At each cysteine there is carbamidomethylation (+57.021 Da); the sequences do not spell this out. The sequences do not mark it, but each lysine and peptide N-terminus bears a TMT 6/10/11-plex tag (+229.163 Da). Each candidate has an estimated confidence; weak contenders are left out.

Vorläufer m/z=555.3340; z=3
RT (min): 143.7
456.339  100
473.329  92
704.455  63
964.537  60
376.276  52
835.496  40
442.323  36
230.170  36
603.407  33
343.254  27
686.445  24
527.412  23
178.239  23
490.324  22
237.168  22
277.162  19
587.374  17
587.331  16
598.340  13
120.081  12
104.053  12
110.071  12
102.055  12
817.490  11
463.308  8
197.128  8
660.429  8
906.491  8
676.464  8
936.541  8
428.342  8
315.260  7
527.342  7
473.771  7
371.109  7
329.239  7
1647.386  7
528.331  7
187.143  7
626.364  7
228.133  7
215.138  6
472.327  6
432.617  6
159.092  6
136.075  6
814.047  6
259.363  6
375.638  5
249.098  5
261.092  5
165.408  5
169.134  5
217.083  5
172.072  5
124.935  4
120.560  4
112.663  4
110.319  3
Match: LFLTMEINPK 0.99
Modifications: only the fixed ones; Elemental formula: C72[13C]8H132N14[15N]2O19S; Monoisotopic mass: 1662.9784 Da; Mass error: +1.0 ppm; Share of listed intensity explained: 60%; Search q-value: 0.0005; From protein: AAA+ ATPase domain-containing protein (DYNC1H1, A0ABI7XU61); Protein positions: 4124-4133; Protein's organism: Felis catus; Observed mass: 1662.980 Da; Order taken from the database: none
Identified fragments: Imm-E = 102.055, Imm-M = 104.053, Imm-F = 120.081, int LT-CO = 187.143, int LT-H2O = 197.128, int LT = 215.138, int IN = 228.133, whole tag = 230.170, y2²⁺ = 237.168, int ME = 261.092, a1 = 315.260, b1 = 343.254, y1 = 376.276, y2 = 473.329, b2 = 490.324, y3 = 587.374, b3 = 603.407, a4 = 676.464, b4-H2O = 686.445, b4 = 704.455, b5-H2O = 817.490, b5 = 835.496, a6 = 936.541, b6 = 964.537

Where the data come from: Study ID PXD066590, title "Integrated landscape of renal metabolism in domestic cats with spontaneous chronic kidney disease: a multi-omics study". Species sampled: Felis catus. The digestion used trypsin. The peptides were measured on Orbitrap Fusion Lumos.